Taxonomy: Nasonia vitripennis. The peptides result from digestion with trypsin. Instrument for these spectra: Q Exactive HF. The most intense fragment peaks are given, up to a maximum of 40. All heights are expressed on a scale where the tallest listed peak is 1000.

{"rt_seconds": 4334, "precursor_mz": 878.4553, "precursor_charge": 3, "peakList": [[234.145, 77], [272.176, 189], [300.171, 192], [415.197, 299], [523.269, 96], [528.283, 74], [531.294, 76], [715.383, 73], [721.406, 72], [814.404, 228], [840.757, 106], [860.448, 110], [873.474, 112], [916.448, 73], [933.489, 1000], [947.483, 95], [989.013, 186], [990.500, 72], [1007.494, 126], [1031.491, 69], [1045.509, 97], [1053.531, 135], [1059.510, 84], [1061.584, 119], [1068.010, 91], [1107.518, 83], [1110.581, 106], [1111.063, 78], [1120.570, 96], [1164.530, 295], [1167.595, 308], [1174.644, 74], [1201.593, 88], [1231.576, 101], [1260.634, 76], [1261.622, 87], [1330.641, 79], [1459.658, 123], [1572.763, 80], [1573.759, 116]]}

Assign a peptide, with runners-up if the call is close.
IWDLEGKEMVEELKPDVVSTTSK 0.99

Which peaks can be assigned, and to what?
* 234.145 = y2
* 272.176 = a2
* 300.171 = b2
* 415.197 = b3
* 523.269 = y5
* 528.283 = b4
* 531.294 = y10(2+)
* 721.406 = y7
* 840.757 = y22(3+)
* 916.448 = y9-NH3
* 933.489 = y9
* 989.013 = y18(2+)
* 1053.531 = y19(2+)
* 1061.584 = y10
* 1167.595 = y21(2+)
* 1201.593 = b10
* 1260.634 = y22(2+)
* 1330.641 = b11
* 1459.658 = b12
* 1572.763 = b13
* 1573.759 = b13 iso1